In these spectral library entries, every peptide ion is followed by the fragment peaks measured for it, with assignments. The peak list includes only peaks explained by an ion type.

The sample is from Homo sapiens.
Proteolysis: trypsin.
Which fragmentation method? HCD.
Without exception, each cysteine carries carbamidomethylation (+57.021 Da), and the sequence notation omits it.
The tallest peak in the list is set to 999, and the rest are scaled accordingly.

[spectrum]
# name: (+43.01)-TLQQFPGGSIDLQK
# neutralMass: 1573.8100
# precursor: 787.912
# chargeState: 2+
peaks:
240.133/145 = b2-H2O+
242.150/156 = LQ internal
257.124/146 = QQ internal
258.145/69 = b2+
275.170/59 = y2+
370.209/137 = LQQ internal
386.203/175 = b3+
388.255/53 = y3+
503.282/65 = y4+
514.262/157 = b4+
527.244/110 = PGGSID internal
661.331/89 = b5+
817.435/98 = y8+
896.474/51 = y9-H2O+
897.464/65 = y9-NH3+
914.492/999 = y9+
1061.559/270 = y10+
1172.597/123 = y11-NH3+
1189.631/87 = y11+
Reliability: 99%

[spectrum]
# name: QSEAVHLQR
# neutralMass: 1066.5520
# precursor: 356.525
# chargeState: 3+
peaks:
84.045/552 = imm E-H2O
86.097/429 = imm L/I
101.072/118 = a1+
102.056/379 = imm E
110.072/999 = imm H
112.087/76 = imm R-NH3
175.119/300 = y1+
189.087/146 = SE-CO internal
198.088/80 = b2-H2O+
199.071/153 = b2-NH3+
217.082/174 = SE internal
237.135/61 = VH internal
277.165/870 = y4++
303.178/298 = y2+
317.651/85 = b6-H2O++
326.698/195 = y5++
328.113/95 = b3-NH3+
350.521/411 = precursor-H2O+++
362.217/257 = y6++
398.167/219 = b4-H2O+
416.262/583 = y3+
417.733/377 = y7-H2O++
426.740/102 = y7++
497.237/164 = b5-H2O+
553.321/392 = y4+
652.388/70 = y5+
Reliability: 99%